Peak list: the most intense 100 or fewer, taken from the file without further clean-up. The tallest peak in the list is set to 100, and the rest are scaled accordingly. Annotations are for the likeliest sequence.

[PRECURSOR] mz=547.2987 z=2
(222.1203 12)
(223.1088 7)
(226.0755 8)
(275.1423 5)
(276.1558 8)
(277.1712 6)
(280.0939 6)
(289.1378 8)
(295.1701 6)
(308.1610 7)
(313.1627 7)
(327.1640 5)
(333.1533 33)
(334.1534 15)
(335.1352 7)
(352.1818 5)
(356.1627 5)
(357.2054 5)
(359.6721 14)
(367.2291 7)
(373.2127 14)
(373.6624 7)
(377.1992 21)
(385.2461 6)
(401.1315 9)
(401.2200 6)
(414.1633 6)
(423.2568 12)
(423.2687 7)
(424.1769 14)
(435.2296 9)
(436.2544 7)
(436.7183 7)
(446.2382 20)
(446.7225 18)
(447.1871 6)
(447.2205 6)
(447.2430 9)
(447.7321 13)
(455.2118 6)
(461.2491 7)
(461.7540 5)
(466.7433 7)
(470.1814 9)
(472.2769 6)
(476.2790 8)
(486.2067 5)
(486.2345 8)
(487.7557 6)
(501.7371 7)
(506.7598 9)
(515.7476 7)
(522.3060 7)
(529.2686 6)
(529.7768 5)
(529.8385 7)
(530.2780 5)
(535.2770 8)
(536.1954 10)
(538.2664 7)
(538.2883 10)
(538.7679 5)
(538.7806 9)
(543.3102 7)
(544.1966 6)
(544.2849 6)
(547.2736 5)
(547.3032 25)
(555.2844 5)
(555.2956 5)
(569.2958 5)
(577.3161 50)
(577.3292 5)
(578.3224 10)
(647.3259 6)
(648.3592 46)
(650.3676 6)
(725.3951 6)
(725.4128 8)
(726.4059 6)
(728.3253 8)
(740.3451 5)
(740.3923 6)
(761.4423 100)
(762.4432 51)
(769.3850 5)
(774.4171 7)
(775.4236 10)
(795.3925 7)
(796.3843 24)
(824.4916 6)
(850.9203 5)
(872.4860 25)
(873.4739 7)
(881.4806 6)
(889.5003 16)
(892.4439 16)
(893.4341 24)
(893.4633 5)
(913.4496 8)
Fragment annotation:
- 276.16: y2
- 333.15: b2
- 334.15: b2 isotope
- 377.20: y3
- 385.25: int(IATV)
- 436.25: y8-H2O 2+
- 446.24: b3
- 476.28: y4
- 538.29: parent-H2O 2+
- 538.78: parent-NH3 2+
- 577.32: y5
- 578.32: y5 isotope
- 648.36: y6
- 761.44: y7
- 762.44: y7 isotope
- 872.49: y8-NH3
- 889.50: y8
Match: [+57.0215]-FQIATVTEK
Confidence: 85%
Runners-up: other 15%
Formula: C49H80N12O16
Precursor error: +1.2 ppm
Share of listed intensity explained: 40%
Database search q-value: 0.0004
Protein's organism: Homo sapiens
Observed mass: 1092.583 Da
Residues the ladder does not order: E8-K9

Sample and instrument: Sample species: Homo sapiens. Sample conditions: strain: FreeStyle 293-F; material: cells; treatment: GIP (1-42); dose: 1 µM; time: 10 min. Enzyme used for proteolysis: trypsin.